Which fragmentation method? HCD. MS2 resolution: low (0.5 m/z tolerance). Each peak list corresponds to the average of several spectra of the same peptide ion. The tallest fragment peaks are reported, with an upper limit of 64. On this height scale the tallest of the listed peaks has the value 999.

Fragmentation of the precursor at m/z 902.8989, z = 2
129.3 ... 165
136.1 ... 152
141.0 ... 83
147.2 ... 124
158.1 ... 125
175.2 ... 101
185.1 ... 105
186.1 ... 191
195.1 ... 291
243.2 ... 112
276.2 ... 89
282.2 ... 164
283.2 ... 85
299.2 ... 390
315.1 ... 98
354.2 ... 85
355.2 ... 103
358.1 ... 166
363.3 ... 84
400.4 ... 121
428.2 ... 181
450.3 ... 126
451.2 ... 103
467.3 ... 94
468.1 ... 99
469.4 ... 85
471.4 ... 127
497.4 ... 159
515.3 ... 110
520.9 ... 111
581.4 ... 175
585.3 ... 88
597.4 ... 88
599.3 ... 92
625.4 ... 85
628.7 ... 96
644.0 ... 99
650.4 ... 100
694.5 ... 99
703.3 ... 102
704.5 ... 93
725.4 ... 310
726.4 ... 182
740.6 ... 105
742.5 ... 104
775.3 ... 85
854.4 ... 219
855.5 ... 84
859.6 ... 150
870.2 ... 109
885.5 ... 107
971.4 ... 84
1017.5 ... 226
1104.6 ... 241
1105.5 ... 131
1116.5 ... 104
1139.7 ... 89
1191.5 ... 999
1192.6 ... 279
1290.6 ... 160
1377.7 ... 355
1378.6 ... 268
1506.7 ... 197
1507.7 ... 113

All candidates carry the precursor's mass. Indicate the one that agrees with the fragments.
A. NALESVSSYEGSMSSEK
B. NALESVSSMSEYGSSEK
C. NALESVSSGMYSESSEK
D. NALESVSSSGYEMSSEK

A, that is, NALESVSSYEGSMSSEK.

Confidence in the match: 99%
Annotated peaks: y1 at 147.2, y2 at 276.2, y3 at 363.3, y4 at 450.3, y5 at 581.4, y7 at 725.4, y8 at 854.4, y9 at 1017.5, y10 at 1104.6, y11 at 1191.5, y12 at 1290.6, y13 at 1377.7, y14 at 1506.7, b2 at 186.1, b3 at 299.2, b4 at 428.2, b5 at 515.3, b3-NH3 at 282.2, b6-NH3 at 597.4, a2 at 158.1, a4 at 400.4, Y immonium at 136.1, y7 13C at 726.4, y8 13C at 855.5, y10 13C at 1105.5, y11 13C at 1192.6, y13 13C at 1378.6, y14 13C at 1507.7